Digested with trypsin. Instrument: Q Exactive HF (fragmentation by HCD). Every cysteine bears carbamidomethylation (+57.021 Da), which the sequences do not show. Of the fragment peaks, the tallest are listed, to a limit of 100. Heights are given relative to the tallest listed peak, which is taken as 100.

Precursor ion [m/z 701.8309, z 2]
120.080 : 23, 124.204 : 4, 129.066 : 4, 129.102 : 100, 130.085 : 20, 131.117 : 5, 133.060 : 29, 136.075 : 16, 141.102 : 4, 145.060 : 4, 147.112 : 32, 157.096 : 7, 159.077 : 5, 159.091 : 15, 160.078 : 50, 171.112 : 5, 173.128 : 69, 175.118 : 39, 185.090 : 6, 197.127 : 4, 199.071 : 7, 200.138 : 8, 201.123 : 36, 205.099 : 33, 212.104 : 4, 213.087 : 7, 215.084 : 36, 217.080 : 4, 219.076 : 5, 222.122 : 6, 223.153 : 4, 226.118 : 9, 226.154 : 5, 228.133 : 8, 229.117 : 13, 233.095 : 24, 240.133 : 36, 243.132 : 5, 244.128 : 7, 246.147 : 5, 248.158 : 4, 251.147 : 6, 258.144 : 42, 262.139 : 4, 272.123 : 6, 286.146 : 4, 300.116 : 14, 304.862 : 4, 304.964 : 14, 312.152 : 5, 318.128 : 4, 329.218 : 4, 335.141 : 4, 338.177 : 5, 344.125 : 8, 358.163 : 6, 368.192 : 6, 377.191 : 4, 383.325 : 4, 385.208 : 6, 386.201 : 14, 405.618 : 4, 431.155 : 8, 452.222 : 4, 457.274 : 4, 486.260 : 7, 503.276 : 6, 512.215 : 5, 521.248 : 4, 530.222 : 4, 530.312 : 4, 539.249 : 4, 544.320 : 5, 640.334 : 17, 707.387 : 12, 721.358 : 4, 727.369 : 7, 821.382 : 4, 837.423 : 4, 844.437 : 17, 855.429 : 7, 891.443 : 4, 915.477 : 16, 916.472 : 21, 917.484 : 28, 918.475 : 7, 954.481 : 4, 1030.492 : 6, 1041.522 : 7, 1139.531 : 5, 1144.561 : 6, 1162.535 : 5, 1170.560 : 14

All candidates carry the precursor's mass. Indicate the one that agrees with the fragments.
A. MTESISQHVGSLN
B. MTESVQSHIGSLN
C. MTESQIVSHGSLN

B (MTESVQSHIGSLN).

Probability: 0.99
Assignments:
- internal-IGS, 258.144
- internal-IGS-H2O, 240.133
- b2-H2O, 215.084
- a2, 205.099
- y1, 133.060
- b2, 233.095
- y6, 640.334
- internal-TES-H2O, 300.116
- y11, 1170.560
- y2-NH3, 229.117
- b3-H2O, 344.125
- b4-H2O, 431.155
- y2-H2O, 228.133
- y7, 727.369
- y10, 1041.522
- y5-NH3, 486.260
- y8, 855.429
- y5, 503.276
- internal-SHI, 338.177
- y2, 246.147
- b11-H2O, 1139.531
- y9, 954.481
- internal-TES, 318.128
- y8-H2O, 837.423
- b5-H2O, 530.222
- internal-VQSH, 452.222